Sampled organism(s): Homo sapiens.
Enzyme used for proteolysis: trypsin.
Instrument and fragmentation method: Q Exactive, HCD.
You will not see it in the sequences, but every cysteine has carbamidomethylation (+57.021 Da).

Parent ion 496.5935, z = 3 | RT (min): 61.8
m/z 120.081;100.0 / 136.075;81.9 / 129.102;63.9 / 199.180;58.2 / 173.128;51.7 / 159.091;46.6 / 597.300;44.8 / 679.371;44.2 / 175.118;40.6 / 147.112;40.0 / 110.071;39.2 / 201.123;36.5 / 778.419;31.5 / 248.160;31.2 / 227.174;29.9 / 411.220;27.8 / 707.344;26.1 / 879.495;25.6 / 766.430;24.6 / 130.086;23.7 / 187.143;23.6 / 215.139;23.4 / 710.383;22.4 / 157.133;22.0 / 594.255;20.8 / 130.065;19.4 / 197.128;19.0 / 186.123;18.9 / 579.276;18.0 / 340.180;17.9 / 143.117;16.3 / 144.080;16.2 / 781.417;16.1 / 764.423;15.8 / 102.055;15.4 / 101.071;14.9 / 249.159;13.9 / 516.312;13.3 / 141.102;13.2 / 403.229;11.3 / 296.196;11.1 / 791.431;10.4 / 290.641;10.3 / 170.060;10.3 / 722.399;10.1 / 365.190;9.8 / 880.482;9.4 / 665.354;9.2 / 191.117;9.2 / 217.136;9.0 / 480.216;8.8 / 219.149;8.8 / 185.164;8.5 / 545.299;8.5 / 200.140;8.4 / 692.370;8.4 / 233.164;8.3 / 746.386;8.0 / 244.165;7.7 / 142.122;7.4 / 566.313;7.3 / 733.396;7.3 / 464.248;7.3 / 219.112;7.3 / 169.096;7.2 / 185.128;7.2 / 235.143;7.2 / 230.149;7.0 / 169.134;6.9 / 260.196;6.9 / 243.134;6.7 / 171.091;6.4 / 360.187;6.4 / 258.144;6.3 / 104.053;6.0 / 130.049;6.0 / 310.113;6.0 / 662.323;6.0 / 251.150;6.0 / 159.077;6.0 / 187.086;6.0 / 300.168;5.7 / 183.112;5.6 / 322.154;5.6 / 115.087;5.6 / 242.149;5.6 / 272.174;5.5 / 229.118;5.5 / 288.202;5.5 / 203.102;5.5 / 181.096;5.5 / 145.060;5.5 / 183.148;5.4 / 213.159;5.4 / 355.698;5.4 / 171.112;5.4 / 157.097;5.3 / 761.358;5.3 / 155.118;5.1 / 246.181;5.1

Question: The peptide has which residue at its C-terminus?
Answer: K (lysine).

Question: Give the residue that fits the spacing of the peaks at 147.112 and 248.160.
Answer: Gap 101.048: threonine (T), residue mass 101.048.

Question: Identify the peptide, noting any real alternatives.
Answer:
  NLHGDGLAIWYTK [firm, 99%]

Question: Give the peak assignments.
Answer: 110.071 -> imm H | 129.102 -> y1-H2O | 130.086 -> y1-NH3 | 136.075 -> imm Y | 147.112 -> y1 | 159.091 -> imm W | 200.140 -> a2 | 230.149 -> y2-H2O | 242.149 -> internal GLA | 248.160 -> y2 | 290.641 -> y4-NH3^2+ | 310.113 -> internal HGD | 355.698 -> y5^2+ | 365.190 -> b3 | 411.220 -> y3 | 594.255 -> b6 | 597.300 -> y4 | 662.323 -> b12-H2O^2+ | 692.370 -> y5-H2O | 707.344 -> b7 | 710.383 -> y5 | 761.358 -> b8-NH3 | 781.417 -> y6

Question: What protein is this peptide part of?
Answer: VIP36-like protein (LMAN2L, Q9H0V9), residues 124 to 136.

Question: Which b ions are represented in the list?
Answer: b3, b6 and b7.

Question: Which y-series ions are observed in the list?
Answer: y1, y2, y3, y4, y5 and y6.

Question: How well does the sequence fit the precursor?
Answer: Expected m/z 496.5929; deviation +1.2 ppm.